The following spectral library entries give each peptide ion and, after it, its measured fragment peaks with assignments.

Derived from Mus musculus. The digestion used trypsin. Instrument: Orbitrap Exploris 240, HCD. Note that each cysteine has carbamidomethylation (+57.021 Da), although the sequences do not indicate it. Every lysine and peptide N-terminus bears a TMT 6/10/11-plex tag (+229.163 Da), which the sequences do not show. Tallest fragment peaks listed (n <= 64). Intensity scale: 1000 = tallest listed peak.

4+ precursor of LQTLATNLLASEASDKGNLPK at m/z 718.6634
112.085 ... 33
157.106 ... 19
158.090 ... 58
175.116 ... 120
215.111 ... 30
216.095 ... 32
230.167 ... 65 [cleaved tag]
232.137 ... 29
288.078 ... 140
302.141 ... 101
319.168 ... 40
343.222 ... 25
357.099 ... 24
373.166 ... 63
376.270 ... 26 [y1]
378.740 ... 28
401.161 ... 45
414.240 ... 17
415.224 ... 28
420.257 ... 35
429.262 ... 21
432.250 ... 777
460.197 ... 32
470.181 ... 35
471.307 ... 24 [b2]
473.322 ... 155 [y2]
477.278 ... 26
488.192 ... 44
530.250 ... 25
542.824 ... 65
547.275 ... 25
554.343 ... 21 [b3-H2O]
557.864 ... 69 [y6²⁺]
572.353 ... 93 [b3]
586.286 ... 18
586.404 ... 18 [y3]
587.269 ... 35
604.263 ... 25
604.295 ... 1000
605.280 ... 67
615.376 ... 19 [y7²⁺]
646.305 ... 25
658.892 ... 44 [y8²⁺]
674.299 ... 132
675.331 ... 39
677.300 ... 24
684.283 ... 32
685.435 ... 112 [b4]
689.310 ... 18
694.409 ... 62 [y9²⁺]
701.310 ... 149
702.293 ... 688
756.470 ... 122 [b5]
758.929 ... 25 [y10²⁺]
802.446 ... 90 [y11²⁺]
829.454 ... 20 [y12-NH3²⁺]
837.962 ... 107 [y12²⁺]
839.509 ... 45 [b6-H2O]
857.517 ... 63 [b6]
894.503 ... 42 [y13²⁺]
953.545 ... 27 [b7-H2O]
971.557 ... 165 [b7]
1084.639 ... 54 [b8]
1202.603 ... 20
Confidence: 99%